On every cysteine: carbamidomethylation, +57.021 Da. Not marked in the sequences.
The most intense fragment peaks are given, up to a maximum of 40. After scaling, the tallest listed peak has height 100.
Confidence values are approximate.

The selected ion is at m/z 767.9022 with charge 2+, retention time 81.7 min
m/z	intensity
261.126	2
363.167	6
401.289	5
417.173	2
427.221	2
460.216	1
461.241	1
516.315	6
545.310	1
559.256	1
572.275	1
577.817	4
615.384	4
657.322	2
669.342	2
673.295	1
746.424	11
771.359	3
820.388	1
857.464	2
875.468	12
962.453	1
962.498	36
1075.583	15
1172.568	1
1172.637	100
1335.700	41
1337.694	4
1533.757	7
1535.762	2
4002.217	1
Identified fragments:
- 1172.637: y10
- 1335.700: y11
- 962.498: y8
- 1075.583: y9
- 363.167: b3
- 516.315: y4
- 401.289: y3
- 615.384: y5
- 577.817: y10-18^2
- 261.126: YP internal
- 460.216: b4
Candidate peptides:
1. AQYPIAEM(+15.99)VDILR (almost certain)
Modified residues: oxidation on M8
Theoretical neutral mass: 1533.7861 Da
Precursor error: +2.4 ppm
Intensity explained: 79%
Bond coverage: 7 of 12
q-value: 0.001
Precursor neutral mass: 1533.790 Da
Residues whose order the peaks leave open: A1-Q2, A6-M8, I11-R13

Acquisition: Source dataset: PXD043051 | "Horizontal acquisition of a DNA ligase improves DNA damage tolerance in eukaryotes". The sample analysed here came from Adineta vaga. Recorded for this sample: material: whole animal soluble protein extract. Digestion: trypsin. Spectrometer: timsTOF Pro.